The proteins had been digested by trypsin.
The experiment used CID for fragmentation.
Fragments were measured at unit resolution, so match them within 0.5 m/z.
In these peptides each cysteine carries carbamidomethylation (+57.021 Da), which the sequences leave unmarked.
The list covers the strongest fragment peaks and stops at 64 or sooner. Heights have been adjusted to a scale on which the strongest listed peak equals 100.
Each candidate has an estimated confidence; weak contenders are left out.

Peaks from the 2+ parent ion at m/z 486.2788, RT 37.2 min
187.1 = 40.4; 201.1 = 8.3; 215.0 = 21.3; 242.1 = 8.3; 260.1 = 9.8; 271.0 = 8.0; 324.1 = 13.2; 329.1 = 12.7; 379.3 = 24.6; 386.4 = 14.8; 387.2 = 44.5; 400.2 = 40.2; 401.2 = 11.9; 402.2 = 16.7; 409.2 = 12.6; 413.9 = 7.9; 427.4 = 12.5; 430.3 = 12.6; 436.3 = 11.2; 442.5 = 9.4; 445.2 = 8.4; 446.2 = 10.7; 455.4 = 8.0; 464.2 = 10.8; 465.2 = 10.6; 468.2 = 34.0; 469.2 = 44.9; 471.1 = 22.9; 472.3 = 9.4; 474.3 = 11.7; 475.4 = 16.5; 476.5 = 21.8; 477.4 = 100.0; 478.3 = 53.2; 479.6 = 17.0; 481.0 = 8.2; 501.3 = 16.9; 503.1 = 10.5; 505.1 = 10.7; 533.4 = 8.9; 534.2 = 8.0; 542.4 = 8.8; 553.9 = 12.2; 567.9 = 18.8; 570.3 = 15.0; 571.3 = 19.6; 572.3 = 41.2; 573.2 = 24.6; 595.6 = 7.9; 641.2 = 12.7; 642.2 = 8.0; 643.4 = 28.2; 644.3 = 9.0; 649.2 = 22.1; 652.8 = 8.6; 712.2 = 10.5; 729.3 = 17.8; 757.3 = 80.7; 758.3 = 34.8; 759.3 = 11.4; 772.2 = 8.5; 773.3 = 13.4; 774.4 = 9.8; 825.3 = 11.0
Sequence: DVNAAVAAIK
Certainty: 99%
Mods: none | Calculated monoisotopic mass: 970.5447 Da | Precursor error: -1.7 ppm | Intensity explained: 46% | Bonds covered: 7 of 9 | Measured neutral mass: 970.543 Da
Peak annotations:
187.1 = 40.4 <a2>; 201.1 = 8.3 <?>; 215.0 = 21.3 <b2>; 242.1 = 8.3 <y2-H2O>; 260.1 = 9.8 <y2>; 271.0 = 8.0 <?>; 324.1 = 13.2 <?>; 329.1 = 12.7 <b3>; 379.3 = 24.6 <y8(2+)>; 386.4 = 14.8 <?>; 387.2 = 44.5 <?>; 400.2 = 40.2 <b4>; 401.2 = 11.9 <b4 13C>; 402.2 = 16.7 <y4>; 409.2 = 12.6 <?>; 413.9 = 7.9 <?>; 427.4 = 12.5 <?>; 430.3 = 12.6 <?>; 436.3 = 11.2 <?>; 442.5 = 9.4 <?>; 445.2 = 8.4 <?>; 446.2 = 10.7 <?>; 455.4 = 8.0 <?>; 464.2 = 10.8 <?>; 465.2 = 10.6 <?>; 468.2 = 34.0 <?>; 469.2 = 44.9 <?>; 471.1 = 22.9 <b5>; 472.3 = 9.4 <b5 13C>; 474.3 = 11.7 <?>; 475.4 = 16.5 <?>; 476.5 = 21.8 <?>; 477.4 = 100.0 <parent-H2O(2+)>; 478.3 = 53.2 <?>; 479.6 = 17.0 <?>; 481.0 = 8.2 <?>; 501.3 = 16.9 <y5>; 503.1 = 10.5 <?>; 505.1 = 10.7 <?>; 533.4 = 8.9 <?>; 534.2 = 8.0 <?>; 542.4 = 8.8 <?>; 553.9 = 12.2 <?>; 567.9 = 18.8 <?>; 570.3 = 15.0 <b6>; 571.3 = 19.6 <?>; 572.3 = 41.2 <y6>; 573.2 = 24.6 <?>; 595.6 = 7.9 <?>; 641.2 = 12.7 <b7>; 642.2 = 8.0 <?>; 643.4 = 28.2 <y7>; 644.3 = 9.0 <y7 13C>; 649.2 = 22.1 <?>; 652.8 = 8.6 <?>; 712.2 = 10.5 <?>; 729.3 = 17.8 <?>; 757.3 = 80.7 <y8>; 758.3 = 34.8 <y8 13C>; 759.3 = 11.4 <?>; 772.2 = 8.5 <?>; 773.3 = 13.4 <?>; 774.4 = 9.8 <?>; 825.3 = 11.0 <?>